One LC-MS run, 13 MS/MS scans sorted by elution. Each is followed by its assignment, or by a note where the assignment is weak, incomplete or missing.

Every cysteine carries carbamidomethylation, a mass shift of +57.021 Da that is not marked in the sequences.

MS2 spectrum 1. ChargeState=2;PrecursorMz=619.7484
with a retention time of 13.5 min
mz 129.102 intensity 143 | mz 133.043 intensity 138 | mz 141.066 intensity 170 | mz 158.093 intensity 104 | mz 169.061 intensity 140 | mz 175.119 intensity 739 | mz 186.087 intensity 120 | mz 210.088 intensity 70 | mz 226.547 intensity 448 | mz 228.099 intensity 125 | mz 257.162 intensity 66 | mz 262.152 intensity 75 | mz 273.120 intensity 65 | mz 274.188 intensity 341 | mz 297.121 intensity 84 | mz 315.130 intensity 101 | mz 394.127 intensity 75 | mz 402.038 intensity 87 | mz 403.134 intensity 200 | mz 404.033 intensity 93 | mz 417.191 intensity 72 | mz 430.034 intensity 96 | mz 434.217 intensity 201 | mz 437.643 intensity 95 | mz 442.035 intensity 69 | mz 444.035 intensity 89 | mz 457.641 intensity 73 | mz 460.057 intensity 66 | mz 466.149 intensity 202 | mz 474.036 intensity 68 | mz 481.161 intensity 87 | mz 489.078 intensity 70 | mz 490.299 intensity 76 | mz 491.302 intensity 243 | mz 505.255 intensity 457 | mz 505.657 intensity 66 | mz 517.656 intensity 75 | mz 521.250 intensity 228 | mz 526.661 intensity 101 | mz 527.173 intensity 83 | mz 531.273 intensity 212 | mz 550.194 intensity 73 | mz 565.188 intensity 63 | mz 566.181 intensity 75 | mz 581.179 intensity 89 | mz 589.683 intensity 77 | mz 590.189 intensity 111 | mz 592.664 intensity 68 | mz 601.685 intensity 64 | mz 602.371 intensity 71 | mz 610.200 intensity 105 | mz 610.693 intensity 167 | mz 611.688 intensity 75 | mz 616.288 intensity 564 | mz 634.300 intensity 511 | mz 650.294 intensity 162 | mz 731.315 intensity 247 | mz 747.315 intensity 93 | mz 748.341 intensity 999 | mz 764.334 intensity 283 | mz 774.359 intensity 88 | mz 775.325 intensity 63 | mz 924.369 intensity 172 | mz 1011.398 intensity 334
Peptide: no peptide assigned

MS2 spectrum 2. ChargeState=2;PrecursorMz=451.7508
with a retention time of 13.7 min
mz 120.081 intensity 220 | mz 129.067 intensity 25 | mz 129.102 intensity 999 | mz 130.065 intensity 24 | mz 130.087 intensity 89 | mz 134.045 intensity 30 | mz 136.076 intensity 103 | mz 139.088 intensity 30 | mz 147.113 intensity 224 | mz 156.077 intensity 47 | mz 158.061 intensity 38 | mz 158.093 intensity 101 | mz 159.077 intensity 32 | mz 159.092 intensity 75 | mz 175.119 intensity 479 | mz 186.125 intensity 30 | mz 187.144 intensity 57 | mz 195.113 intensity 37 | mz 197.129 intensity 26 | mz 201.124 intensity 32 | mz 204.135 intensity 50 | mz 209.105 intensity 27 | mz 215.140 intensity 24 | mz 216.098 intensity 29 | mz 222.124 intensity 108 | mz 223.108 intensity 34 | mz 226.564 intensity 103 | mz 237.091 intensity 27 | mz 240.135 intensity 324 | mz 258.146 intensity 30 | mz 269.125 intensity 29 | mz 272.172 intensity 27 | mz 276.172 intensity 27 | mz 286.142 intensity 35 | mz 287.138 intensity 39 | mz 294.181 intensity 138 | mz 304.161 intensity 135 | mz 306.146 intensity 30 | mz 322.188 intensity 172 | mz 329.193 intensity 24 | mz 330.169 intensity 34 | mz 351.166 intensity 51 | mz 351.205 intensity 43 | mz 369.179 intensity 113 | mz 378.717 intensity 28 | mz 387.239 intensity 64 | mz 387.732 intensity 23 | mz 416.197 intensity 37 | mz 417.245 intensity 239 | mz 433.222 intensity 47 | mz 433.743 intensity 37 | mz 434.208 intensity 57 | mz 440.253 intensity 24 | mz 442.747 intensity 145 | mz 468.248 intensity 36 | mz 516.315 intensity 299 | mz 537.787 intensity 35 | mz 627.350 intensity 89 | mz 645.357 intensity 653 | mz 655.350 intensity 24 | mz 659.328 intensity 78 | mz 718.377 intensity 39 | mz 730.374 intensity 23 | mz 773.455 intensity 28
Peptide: EKEVIER - confident, 98%
Assigned peaks: {"158.093": "y1-NH3+", "175.119": "y1+", "240.135": "b2-H2O+", "258.146": "b2+", "287.138": "y2-NH3+", "304.161": "y2+", "369.179": "b3-H2O+", "378.717": "y6-NH3++", "417.245": "y3+", "442.747": "p-H2O++", "468.248": "b4-H2O+", "516.315": "y4+", "627.350": "y5-H2O+", "645.357": "y5+", "773.455": "y6+"}

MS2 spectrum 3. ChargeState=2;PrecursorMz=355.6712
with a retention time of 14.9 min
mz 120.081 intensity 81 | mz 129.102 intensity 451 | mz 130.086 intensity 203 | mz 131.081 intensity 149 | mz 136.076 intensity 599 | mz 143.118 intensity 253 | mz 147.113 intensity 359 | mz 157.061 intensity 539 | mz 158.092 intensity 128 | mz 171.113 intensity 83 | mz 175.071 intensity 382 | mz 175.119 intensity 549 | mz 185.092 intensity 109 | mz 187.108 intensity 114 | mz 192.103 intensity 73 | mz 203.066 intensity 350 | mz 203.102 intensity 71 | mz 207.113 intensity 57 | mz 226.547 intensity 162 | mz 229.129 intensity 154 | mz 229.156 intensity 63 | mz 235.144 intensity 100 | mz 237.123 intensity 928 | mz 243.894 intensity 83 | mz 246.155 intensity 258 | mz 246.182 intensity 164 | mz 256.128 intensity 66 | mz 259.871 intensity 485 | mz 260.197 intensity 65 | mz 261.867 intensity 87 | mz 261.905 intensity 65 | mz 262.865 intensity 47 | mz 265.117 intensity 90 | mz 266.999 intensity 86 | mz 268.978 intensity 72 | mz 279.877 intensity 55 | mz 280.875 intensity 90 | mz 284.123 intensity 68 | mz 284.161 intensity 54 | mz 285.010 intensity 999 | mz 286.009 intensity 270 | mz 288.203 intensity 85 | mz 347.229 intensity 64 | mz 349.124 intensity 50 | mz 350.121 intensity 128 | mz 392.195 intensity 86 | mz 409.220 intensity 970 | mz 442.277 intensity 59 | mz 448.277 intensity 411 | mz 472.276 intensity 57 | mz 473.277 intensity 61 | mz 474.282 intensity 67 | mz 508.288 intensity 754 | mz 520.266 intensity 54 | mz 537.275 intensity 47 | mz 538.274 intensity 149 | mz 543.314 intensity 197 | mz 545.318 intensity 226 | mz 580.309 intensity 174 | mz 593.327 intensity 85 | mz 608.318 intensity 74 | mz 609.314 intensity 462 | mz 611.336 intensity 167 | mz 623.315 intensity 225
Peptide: unknown

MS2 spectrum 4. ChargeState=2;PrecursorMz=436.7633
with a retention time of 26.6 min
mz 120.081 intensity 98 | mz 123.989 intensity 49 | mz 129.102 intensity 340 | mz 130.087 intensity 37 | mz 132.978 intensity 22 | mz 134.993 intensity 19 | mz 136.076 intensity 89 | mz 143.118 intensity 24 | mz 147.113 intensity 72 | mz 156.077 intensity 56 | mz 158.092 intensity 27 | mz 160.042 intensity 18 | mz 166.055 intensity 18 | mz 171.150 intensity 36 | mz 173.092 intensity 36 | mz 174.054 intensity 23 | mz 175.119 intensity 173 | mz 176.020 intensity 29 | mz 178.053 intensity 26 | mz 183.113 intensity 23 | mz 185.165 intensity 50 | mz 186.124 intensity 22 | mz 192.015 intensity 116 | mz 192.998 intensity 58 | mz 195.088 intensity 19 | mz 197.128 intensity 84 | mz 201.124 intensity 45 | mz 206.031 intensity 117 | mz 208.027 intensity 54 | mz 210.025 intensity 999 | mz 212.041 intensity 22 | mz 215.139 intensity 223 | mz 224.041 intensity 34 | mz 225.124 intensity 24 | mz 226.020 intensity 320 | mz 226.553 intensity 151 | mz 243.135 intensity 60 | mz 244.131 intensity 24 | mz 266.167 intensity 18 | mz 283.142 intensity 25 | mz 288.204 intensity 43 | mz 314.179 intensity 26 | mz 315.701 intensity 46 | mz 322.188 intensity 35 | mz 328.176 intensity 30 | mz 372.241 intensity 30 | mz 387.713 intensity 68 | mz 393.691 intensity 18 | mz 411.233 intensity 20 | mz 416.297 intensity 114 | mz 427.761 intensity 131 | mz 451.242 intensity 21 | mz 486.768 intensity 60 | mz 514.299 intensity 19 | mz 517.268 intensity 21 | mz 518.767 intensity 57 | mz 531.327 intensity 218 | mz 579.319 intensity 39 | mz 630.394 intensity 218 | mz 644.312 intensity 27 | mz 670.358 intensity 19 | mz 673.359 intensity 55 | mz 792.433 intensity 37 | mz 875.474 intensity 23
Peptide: ELVDKLR - probable, 95%
Assigned peaks: {"158.092": "y1-NH3+", "175.119": "y1+", "215.139": "a2+", "225.124": "b2-H2O+", "243.135": "b2+", "266.167": "y4++", "288.204": "y2+", "315.701": "y5++", "372.241": "y6++", "416.297": "y3+", "427.761": "p-H2O++", "514.299": "y4-NH3+", "531.327": "y4+", "630.394": "y5+"}

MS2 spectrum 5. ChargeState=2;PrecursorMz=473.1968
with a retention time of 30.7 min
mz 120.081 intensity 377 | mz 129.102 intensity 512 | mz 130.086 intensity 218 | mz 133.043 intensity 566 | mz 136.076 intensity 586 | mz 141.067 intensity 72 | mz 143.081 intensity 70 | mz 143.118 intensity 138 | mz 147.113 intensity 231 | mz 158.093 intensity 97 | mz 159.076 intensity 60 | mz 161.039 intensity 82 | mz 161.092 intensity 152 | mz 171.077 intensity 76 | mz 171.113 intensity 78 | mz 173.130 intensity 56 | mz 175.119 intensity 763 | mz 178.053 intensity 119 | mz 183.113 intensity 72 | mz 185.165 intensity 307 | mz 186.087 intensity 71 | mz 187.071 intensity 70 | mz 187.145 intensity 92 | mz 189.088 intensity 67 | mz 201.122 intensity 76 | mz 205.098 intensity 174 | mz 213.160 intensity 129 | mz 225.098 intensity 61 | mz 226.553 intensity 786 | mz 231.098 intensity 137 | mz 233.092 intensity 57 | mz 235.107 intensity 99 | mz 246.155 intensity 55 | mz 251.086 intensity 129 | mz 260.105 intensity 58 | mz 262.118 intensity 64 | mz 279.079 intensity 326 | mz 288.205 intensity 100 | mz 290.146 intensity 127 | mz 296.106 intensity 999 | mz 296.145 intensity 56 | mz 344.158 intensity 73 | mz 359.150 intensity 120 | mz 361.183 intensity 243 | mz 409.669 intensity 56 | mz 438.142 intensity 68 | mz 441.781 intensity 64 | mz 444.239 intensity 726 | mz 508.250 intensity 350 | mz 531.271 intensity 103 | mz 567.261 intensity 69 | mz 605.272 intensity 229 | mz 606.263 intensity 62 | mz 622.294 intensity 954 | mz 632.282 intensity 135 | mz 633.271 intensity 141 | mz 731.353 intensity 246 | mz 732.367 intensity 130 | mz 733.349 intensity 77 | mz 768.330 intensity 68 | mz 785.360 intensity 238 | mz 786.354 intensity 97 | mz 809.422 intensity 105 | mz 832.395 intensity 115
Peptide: CYNFADR - confident, 99%
Assigned peaks: {"120.081": "imm. F", "133.043": "a1+", "136.076": "imm. Y", "158.093": "y1-NH3+", "159.076": "internal AD-CO", "175.119": "y1+", "187.071": "internal AD", "262.118": "internal NF", "290.146": "y2+", "296.106": "a2+", "344.158": "y3-NH3+", "361.183": "y3+", "438.142": "b3+", "508.250": "y4+", "605.272": "y5-NH3+", "622.294": "y5+", "768.330": "y6-NH3+", "785.360": "y6+"}

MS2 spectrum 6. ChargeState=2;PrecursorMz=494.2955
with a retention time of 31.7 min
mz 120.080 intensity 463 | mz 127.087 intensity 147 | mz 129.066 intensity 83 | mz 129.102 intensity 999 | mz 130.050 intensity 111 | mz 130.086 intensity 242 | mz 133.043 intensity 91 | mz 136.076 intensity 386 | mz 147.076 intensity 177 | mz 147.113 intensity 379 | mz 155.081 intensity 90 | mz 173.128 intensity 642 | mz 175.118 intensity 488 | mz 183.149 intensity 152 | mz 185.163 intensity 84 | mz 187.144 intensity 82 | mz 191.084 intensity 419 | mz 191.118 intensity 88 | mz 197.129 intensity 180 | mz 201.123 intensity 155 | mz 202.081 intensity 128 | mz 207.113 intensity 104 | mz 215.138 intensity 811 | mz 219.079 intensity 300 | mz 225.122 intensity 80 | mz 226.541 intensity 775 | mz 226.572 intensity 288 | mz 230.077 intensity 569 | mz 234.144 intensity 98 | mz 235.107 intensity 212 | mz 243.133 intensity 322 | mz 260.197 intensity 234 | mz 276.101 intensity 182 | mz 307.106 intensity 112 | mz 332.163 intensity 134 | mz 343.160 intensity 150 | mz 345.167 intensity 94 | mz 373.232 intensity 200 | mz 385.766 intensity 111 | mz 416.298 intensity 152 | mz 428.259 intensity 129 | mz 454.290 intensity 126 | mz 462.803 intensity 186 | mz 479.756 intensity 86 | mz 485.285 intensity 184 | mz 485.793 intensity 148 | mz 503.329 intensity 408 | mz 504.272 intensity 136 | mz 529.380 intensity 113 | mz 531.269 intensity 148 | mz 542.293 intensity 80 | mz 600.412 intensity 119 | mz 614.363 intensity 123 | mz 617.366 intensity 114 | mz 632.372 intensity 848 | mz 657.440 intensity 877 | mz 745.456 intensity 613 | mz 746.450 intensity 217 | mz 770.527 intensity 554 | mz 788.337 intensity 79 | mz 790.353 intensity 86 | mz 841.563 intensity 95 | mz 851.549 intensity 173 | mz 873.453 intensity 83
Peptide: ELIESLRK - probable, 90%
Assigned peaks: {"129.102": "y1-H2O+", "130.086": "y1-NH3+", "147.113": "y1+", "215.138": "a2+", "225.122": "b2-H2O+", "243.133": "b2+", "373.232": "y6++", "416.298": "y3+", "485.285": "p-H2O++", "503.329": "y4+", "614.363": "y5-H2O+", "632.372": "y5+", "745.456": "y6+"}

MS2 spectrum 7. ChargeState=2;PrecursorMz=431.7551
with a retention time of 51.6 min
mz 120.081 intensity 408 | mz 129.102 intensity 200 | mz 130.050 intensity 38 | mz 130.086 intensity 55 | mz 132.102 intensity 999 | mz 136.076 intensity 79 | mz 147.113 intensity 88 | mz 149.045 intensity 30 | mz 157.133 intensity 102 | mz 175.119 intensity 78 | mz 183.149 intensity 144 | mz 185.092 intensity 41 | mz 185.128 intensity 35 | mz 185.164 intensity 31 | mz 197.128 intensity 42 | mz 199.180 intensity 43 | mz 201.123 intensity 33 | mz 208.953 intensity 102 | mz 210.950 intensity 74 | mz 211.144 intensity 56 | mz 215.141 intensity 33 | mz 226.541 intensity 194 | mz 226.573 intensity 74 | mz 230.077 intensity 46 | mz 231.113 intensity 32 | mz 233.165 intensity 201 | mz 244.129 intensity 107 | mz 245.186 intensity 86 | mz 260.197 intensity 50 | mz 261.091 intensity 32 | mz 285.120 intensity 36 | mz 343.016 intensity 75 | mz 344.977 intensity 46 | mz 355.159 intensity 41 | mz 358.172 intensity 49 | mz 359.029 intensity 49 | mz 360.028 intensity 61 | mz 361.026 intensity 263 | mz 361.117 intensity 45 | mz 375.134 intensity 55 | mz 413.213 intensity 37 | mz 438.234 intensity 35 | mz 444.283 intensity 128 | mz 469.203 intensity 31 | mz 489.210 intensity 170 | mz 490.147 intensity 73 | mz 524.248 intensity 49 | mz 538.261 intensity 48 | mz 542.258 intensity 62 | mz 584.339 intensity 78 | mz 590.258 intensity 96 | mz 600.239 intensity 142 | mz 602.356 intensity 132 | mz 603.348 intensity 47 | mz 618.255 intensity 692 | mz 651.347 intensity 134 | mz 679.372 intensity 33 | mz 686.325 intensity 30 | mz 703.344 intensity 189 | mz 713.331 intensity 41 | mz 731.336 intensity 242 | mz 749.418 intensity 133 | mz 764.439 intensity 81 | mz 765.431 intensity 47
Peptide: LFGTPSIK - probable, 85%
Assigned peaks: {"120.081": "imm. F", "129.102": "y1-H2O+", "130.086": "y1-NH3+", "147.113": "y1+", "233.165": "a2+", "260.197": "y2+", "444.283": "y4+", "584.339": "y6-H2O+", "602.356": "y6+", "749.418": "y7+"}

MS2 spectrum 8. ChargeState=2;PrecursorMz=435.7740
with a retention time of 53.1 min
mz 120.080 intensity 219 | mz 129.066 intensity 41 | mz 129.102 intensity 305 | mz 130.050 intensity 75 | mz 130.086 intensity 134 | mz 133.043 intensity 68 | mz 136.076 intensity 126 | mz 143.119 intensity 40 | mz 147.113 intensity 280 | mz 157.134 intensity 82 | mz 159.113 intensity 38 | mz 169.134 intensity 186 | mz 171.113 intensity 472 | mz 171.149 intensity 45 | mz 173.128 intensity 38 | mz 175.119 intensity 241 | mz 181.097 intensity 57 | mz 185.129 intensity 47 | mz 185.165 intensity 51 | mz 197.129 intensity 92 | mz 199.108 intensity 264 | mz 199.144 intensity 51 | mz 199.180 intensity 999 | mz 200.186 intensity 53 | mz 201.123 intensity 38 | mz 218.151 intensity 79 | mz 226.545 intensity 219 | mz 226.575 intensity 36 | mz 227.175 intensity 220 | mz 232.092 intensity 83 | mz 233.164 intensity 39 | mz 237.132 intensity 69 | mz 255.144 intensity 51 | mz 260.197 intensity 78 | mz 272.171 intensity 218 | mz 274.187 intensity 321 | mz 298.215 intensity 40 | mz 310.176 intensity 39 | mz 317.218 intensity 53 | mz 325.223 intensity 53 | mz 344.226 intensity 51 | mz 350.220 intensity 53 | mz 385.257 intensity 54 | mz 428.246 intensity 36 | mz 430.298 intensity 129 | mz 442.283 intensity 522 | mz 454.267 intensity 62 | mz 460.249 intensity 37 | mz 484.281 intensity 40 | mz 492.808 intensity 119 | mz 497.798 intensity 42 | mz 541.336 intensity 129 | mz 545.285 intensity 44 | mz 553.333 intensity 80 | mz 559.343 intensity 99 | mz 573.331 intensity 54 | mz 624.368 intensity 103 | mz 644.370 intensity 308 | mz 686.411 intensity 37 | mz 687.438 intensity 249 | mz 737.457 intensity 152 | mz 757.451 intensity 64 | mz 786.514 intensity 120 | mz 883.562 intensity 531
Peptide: IIAIADVR - probable, 85%
Assigned peaks: {"175.119": "y1+", "199.180": "a2+", "227.175": "b2+", "274.187": "y2+", "298.215": "b3+", "460.249": "y4+", "573.331": "y5+", "644.370": "y6+", "757.451": "y7+"}

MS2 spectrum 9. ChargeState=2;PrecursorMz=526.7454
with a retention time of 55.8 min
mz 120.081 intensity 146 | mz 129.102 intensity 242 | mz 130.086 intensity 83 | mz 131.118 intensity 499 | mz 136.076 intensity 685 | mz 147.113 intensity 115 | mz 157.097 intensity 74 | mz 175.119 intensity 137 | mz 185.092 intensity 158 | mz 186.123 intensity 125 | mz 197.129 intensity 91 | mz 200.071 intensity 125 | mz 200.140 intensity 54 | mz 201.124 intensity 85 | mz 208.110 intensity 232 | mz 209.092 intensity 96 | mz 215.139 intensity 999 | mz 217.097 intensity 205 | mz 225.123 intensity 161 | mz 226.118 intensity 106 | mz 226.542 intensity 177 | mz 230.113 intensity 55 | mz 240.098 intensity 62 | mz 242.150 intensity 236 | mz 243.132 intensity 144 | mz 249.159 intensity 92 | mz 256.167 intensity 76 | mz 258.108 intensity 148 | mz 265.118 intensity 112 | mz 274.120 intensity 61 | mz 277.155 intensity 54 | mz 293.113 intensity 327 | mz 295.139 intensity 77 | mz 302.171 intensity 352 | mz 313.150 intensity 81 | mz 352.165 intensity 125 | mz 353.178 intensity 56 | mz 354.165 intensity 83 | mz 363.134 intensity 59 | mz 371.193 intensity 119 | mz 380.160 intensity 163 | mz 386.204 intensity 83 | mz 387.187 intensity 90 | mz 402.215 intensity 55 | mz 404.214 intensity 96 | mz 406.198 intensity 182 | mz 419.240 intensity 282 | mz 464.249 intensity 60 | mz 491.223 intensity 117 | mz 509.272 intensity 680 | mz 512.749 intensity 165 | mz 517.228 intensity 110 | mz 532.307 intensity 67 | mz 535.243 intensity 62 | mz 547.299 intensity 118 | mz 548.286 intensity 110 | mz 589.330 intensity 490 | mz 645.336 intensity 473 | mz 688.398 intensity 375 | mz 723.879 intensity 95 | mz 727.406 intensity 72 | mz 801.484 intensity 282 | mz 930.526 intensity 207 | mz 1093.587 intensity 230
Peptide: unknown
A peptide near this m/z would explain some peaks: LQEIYELVGKQEK/3 at m/z 526.29, with y1+ 147.113, b2+ 242.150, b3+ 371.193, y3+ 404.214, y4+ 532.307, y5+ 589.330, y6+ 688.398, y7+ 801.484, y8+ 930.526, y9+ 1093.587

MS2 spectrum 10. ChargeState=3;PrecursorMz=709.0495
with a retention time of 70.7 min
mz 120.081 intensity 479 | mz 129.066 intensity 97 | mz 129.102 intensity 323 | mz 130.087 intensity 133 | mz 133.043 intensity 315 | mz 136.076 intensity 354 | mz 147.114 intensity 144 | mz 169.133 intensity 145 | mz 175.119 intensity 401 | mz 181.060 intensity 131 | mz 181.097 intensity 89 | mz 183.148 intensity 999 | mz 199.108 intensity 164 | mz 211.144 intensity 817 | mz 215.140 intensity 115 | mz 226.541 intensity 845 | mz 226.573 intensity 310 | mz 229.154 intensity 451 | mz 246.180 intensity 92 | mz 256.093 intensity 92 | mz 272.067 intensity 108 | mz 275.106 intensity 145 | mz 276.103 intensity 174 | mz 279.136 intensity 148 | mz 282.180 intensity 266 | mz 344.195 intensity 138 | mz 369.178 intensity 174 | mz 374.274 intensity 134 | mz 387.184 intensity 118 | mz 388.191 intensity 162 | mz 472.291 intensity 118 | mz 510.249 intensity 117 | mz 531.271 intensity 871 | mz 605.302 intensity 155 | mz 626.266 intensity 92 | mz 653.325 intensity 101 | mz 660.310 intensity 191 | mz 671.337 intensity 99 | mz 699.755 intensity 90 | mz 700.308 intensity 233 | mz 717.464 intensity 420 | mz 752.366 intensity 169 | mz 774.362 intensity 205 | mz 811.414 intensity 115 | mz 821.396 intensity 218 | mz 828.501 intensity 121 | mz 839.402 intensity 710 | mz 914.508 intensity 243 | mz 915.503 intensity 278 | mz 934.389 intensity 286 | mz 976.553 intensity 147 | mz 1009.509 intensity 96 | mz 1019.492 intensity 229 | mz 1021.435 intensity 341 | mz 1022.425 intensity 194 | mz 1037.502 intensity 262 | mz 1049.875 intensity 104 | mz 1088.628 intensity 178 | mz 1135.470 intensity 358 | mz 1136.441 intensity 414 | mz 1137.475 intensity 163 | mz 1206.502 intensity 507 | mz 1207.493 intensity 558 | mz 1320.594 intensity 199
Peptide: IGRYDFSPTLEEPFVKVK - probable, 90%
Assigned peaks: {"120.081": "imm. F", "129.102": "y1-H2O+", "130.087": "y1-NH3+", "136.076": "imm. Y", "147.114": "y1+", "229.154": "y2-NH3+", "246.180": "y2+", "344.195": "internal PFV", "374.274": "y3+", "472.291": "internal PFVK", "510.249": "b9-H2O++", "605.302": "b5+", "717.464": "y6+", "752.366": "b6+", "821.396": "b7-H2O+", "828.501": "y7-H2O+", "839.402": "b7+", "1009.509": "a9+", "1019.492": "b9-H2O+", "1037.502": "b9+", "1088.628": "y9+"}

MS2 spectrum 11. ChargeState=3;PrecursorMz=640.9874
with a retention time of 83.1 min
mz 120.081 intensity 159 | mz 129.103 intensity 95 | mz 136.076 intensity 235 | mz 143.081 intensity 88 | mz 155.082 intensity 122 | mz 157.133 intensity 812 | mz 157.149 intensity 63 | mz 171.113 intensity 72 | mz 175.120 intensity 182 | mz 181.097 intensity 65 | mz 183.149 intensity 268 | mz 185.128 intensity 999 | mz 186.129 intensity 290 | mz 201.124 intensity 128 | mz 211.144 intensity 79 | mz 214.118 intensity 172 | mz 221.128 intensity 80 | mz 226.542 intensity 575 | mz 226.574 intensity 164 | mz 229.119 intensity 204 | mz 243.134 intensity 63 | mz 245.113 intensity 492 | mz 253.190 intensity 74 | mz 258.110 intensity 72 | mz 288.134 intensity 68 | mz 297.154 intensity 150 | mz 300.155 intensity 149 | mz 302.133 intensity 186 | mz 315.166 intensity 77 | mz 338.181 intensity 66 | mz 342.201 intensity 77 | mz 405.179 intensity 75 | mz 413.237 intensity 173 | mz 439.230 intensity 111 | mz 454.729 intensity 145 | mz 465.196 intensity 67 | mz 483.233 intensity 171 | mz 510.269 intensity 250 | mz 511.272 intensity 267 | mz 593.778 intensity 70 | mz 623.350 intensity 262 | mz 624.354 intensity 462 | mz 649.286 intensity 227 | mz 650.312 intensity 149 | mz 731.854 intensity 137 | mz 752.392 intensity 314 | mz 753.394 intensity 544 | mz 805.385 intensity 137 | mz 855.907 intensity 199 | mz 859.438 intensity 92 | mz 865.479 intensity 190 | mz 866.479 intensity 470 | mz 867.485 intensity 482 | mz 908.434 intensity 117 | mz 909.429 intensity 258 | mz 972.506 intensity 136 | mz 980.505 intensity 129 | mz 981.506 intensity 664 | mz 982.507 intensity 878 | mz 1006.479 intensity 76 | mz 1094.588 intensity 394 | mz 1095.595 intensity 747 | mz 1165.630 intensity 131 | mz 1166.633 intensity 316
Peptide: LPTFYIYDAYDDRLR - probable, 90%
Assigned peaks: {"120.081": "imm. F", "136.076": "imm. Y", "175.120": "y1+", "183.149": "a2+", "211.144": "b2+", "454.729": "y7++", "593.778": "y9++", "650.312": "y10++", "731.854": "y11++", "805.385": "y12++", "855.907": "y13++"}

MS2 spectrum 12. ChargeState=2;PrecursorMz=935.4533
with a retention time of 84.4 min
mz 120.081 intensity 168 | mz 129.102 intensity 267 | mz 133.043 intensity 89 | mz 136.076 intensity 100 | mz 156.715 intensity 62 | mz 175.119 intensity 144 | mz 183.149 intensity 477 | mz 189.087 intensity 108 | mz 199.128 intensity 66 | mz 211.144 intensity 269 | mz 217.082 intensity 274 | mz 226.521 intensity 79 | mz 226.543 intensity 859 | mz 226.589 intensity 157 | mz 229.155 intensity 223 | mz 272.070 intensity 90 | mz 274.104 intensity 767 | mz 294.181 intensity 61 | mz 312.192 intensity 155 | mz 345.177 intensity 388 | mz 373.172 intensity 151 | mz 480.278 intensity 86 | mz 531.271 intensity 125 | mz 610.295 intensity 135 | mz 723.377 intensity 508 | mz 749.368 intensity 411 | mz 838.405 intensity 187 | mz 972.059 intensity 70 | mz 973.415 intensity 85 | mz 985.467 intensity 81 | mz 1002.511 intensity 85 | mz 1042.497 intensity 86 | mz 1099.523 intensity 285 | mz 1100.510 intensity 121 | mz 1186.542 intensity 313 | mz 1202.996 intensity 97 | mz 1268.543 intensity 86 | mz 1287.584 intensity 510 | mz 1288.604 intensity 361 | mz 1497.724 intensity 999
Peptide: unassigned

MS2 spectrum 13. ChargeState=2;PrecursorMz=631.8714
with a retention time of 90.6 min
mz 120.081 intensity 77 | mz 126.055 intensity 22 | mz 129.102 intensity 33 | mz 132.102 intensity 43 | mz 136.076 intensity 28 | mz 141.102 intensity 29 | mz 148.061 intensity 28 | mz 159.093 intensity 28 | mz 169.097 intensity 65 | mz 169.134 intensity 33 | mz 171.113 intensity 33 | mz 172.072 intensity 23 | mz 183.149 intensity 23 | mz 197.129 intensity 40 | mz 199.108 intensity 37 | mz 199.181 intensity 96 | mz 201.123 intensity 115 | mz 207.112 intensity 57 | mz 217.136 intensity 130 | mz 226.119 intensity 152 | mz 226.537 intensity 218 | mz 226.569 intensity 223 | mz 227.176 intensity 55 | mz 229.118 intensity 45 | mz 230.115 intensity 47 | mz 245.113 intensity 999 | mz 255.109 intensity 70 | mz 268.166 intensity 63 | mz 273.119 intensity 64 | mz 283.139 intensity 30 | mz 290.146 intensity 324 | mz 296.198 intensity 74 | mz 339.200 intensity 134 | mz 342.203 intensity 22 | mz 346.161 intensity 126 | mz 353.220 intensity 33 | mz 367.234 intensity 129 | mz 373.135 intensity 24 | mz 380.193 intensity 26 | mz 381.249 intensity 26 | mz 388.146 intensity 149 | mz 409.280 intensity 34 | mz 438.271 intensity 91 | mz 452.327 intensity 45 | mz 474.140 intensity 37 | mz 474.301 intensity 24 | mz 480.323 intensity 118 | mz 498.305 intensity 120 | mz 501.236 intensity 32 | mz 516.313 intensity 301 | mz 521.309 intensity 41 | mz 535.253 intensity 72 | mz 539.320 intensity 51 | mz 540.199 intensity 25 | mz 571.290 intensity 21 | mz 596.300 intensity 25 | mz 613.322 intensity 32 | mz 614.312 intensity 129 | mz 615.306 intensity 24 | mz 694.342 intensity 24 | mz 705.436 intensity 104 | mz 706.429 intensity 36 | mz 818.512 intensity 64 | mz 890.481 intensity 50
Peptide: no confident match

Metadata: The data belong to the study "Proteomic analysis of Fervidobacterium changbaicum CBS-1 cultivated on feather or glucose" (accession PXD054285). The analysed material came from Fervidobacterium changbaicum. Conditions of this sample: strain: CBS-1; genome: CP026721. The proteins underwent trypsin digestion. The measurements were made on Orbitrap Exploris 480.